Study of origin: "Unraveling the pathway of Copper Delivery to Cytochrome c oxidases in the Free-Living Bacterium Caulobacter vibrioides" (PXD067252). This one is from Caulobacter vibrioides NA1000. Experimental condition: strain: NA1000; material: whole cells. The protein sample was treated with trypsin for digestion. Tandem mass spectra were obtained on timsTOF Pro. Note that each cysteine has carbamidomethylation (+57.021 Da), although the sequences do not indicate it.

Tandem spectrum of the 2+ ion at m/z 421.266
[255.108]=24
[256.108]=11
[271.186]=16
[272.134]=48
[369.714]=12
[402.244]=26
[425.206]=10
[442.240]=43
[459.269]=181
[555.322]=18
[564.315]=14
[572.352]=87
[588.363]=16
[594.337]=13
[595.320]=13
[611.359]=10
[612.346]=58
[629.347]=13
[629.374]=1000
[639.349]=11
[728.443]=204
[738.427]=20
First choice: LVVGANIR
Conf.: leaning
Could also be: LVGVANIR, doubtful
The peaks leave doubt about the order of one residue pair.
Neutral mass: 840.517 Da
Explained peaks under the best match:
[255.108]=24 (?)
[256.108]=11 (?)
[271.186]=16 (?)
[272.134]=48 (?)
[369.714]=12 (?)
[402.244]=26 (y3)
[425.206]=10 (?)
[442.240]=43 (?)
[459.269]=181 (?)
[555.322]=18 (?)
[564.315]=14 (?)
[572.352]=87 (?)
[588.363]=16 (?)
[594.337]=13 (?)
[595.320]=13 (?)
[611.359]=10 (?)
[612.346]=58 (y6-17)
[629.347]=13 (?)
[629.374]=1000 (y6)
[639.349]=11 (?)
[728.443]=204 (y7)
[738.427]=20 (?)